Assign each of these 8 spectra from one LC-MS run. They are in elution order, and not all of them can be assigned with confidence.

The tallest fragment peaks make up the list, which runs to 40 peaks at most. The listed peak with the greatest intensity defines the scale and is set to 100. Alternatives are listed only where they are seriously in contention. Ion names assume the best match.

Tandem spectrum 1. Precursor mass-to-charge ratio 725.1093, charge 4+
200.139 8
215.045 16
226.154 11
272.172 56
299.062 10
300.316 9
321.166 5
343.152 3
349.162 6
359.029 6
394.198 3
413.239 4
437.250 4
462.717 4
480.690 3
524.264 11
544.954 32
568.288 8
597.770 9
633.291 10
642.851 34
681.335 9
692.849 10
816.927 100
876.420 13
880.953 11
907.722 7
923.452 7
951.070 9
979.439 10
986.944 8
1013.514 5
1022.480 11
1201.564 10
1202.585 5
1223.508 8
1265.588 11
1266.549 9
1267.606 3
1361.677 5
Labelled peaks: 272.172 y(2); 642.851 y(12) 2+; 816.927 y(16) 2+; 544.954 y(16) 3+; 880.953 y(18) 2+; 568.288 b(6); 597.770 b(14) 2+; 1265.588 b(15); 633.291 b(15) 2+; 226.154 int(PK); 349.162 int(PGGH); 437.250 int(PGGPK)
Possible sequences: {"MPGGPKPGGGPGM(+15.99)GAPGGHPKPPHRGGGEPR": 0.35, "M(+15.99)PGGPKPGGGPGMGAPGGHPKPPHRGGGEPR": 0.25}

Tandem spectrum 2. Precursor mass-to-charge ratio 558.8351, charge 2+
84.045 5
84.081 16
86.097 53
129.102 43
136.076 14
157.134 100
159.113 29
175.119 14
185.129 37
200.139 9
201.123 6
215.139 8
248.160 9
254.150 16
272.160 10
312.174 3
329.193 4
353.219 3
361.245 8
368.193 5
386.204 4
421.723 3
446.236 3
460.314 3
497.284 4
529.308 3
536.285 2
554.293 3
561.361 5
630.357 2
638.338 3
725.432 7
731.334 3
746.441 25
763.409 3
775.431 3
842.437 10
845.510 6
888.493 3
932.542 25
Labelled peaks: 248.160 y(2); 361.245 y(3); 460.314 y(4); 561.361 y(5); 746.441 y(7); 845.510 y(8); 932.542 y(9); 185.129 b(2); 272.160 b(3); 129.102 y(1)-H2O; 254.150 b(3)-H2O; 353.219 b(4)-H2O; 157.134 a(2); 201.123 int(IS); 215.139 int(IT); 386.204 int(VGQT); 84.045 imm. Q-NH3; 84.081 imm. K-NH3; 86.097 imm. L/I
Possible sequences: {"AISVGQTVITK": 0.99}
PTMs: none
Mass error: +0.6 ppm
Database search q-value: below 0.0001

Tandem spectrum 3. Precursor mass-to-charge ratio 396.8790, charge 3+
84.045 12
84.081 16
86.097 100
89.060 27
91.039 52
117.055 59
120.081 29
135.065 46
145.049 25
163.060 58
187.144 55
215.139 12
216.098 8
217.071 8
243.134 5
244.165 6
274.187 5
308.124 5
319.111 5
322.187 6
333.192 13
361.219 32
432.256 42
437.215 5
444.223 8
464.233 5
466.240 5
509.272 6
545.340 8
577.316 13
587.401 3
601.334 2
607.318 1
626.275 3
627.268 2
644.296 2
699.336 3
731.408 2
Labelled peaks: 274.187 y(2); 361.219 y(3); 432.256 y(4); 545.340 y(5); 731.408 y(7); 216.098 b(2); 626.275 b(6)-H2O; 627.268 b(6)-NH3; 84.045 imm. E-H2O; 86.097 imm. L/I
Possible sequences: {"NTLEGELASVR": 0.99}
PTMs: none
Mass error: +0.5 ppm
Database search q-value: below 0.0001

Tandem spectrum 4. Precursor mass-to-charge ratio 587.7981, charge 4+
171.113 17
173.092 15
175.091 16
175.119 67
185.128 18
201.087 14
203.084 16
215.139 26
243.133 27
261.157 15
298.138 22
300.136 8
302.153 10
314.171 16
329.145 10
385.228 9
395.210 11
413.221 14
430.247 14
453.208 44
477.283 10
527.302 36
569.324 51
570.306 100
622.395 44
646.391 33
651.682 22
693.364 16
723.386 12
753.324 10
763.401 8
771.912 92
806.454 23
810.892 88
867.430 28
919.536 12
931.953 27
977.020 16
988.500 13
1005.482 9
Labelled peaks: 261.157 y(3); 810.892 y(14) 2+; 867.430 y(15) 2+; 931.953 y(16) 2+; 988.500 y(17) 2+; 171.113 b(2); 302.153 b(3)
Possible sequences: {"GLMALELPQRWGKDSEFEGGK": 0.90}
PTMs: none
Mass error: +0.1 ppm
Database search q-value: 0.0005

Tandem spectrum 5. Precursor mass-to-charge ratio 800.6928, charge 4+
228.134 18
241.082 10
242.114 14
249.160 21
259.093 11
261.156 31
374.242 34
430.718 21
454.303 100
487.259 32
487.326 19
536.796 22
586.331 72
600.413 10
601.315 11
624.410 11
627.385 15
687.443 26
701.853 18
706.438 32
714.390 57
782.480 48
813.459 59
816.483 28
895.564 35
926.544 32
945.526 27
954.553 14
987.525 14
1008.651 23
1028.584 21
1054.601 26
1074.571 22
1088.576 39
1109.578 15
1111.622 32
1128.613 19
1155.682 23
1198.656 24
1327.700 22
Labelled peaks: 261.156 y(2); 374.242 y(3); 487.326 y(4); 600.413 y(5); 687.443 y(6); 816.483 y(7); 945.526 y(8); 1074.571 y(9); 813.459 y(22) 3+; 987.525 b(8); 1088.576 b(9); 954.553 b(17)-H2O 2+; 1054.601 b(19)-H2O 2+; 249.160 a(2); 454.303 int(LILN)
Possible sequences: {"IYSLREPQTPTKVIVLSEAEEESLILNK": 0.90}
PTMs: none
Mass error: +1.0 ppm
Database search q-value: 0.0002

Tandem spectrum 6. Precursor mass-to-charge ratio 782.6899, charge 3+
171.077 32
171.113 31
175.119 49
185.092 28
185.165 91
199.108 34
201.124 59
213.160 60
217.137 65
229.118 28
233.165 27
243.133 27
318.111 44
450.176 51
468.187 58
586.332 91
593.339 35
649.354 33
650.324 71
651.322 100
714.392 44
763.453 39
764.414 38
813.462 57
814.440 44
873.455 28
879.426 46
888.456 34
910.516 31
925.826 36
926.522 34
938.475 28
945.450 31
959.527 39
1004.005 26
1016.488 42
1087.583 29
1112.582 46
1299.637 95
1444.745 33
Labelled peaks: 945.450 y(8); 1016.488 y(9); 1299.637 y(12); 650.324 y(12) 2+; 468.187 b(4)-H2O
Possible sequences: {"(-17.03)-QWTSMMEGLPSVATQEATMHK": 0.60}

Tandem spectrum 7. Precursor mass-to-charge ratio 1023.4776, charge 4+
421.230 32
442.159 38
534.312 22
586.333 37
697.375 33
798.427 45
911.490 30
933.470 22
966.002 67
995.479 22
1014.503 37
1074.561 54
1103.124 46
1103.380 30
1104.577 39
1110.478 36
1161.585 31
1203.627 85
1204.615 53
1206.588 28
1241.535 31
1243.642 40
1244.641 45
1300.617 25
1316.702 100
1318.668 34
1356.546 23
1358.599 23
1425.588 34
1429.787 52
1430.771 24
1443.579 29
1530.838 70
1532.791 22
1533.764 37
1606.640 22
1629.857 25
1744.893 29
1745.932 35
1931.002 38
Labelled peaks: 421.230 y(3); 534.312 y(4); 697.375 y(5); 798.427 y(6); 1074.561 y(8); 1203.627 y(9); 1316.702 y(10); 1429.787 y(11); 1530.838 y(12); 1744.893 y(14); 1931.002 y(15); 966.002 y(15) 2+; 1161.585 y(18) 2+; 1110.478 b(10); 1241.535 b(11); 1356.546 b(12); 1443.579 b(13); 1606.640 b(14); 1425.588 b(13)-H2O; 442.159 int(YYD)
Possible sequences: {"SLQEQNSHDAMDSYYDYIWDVTILEYLTYLHHK": 0.99}
PTMs: none
Mass error: +2.0 ppm
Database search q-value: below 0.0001

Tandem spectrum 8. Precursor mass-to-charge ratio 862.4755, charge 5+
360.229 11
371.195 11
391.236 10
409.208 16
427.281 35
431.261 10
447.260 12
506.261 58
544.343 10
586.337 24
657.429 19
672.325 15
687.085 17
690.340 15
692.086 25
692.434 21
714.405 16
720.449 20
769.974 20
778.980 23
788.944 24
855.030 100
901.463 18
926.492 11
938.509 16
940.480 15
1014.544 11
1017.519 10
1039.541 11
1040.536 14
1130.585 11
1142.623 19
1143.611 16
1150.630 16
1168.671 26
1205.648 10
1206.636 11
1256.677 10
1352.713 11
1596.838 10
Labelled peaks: 431.261 y(4); 544.343 y(5); 657.429 y(6); 427.281 y(8) 2+; 1168.671 y(11); 788.944 y(15) 2+; 360.229 b(3); 447.260 b(4); 901.463 b(8); 1014.544 b(9); 1142.623 b(10); 1596.838 b(14); 371.195 int(ELQ); 391.236 int(VPPP); 409.208 int(PPVD); 506.261 int(PPPVD)
Possible sequences: {"VFLSPDLELQLQNVVQELDLEIVPPPVDPSMPVILNIGK": 0.90}
PTMs: none
Mass error: +0.8 ppm
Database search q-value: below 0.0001

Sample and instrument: Organism of origin: Mus musculus. Protease for the digest: trypsin. Instrument used: Q Exactive HF-X. Fragmentation used: HCD.